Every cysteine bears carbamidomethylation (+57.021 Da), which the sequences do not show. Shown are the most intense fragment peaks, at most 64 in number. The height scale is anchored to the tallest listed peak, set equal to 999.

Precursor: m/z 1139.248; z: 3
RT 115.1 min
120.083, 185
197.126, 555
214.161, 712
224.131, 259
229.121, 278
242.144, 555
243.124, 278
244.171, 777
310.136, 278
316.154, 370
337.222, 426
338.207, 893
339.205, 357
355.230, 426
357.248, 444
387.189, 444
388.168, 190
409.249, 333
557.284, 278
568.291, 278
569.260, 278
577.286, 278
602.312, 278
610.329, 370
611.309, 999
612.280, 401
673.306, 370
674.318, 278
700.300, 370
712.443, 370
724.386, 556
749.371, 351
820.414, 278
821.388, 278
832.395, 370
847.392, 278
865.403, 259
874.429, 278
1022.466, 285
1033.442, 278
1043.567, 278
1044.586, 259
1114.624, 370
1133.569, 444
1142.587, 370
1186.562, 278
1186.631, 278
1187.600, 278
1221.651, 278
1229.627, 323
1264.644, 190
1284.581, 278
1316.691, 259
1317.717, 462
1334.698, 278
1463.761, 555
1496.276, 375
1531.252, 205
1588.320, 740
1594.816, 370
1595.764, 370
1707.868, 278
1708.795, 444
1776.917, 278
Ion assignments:
357.25 y3 +LPK
1114.62 y10
1316.69 y12 +SD
1463.76 y13 +F
1594.82 y14 +M
1707.87 y15 +L
1264.64 y24 2+
1531.25 y29 2+
355.23 b3 +QIL
1133.57 b11
337.22 b3-H2O
338.21 b3-NH3
409.25 b4-NH3
610.33 b6-H2O
611.31 b6-NH3
724.39 b7-NH3
1186.63 b12-H2O
1187.60 b12-NH3
387.19 int LASD
120.08 immonium F
Possible identities: {"QILASDLFSSAAFGGKDLMFSDATTELIELPK": "90%"}
Modifications: none
Calculated monoisotopic mass: 3414.7269 Da
Share of listed intensity explained: 35%
Backbone bonds with an ion: 9 of 31

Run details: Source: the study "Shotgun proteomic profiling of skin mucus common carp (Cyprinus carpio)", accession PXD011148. The biological source of the sample is Cyprinus carpio. Experimental condition: material: skin mucus; treatment: Ichthyophthirius multifiliis exposure by cohabitation; time: 9 days post-exposure; group: exposed 9 days. Enzyme used for proteolysis: trypsin. For these measurements the instrument was TripleTOF 5600.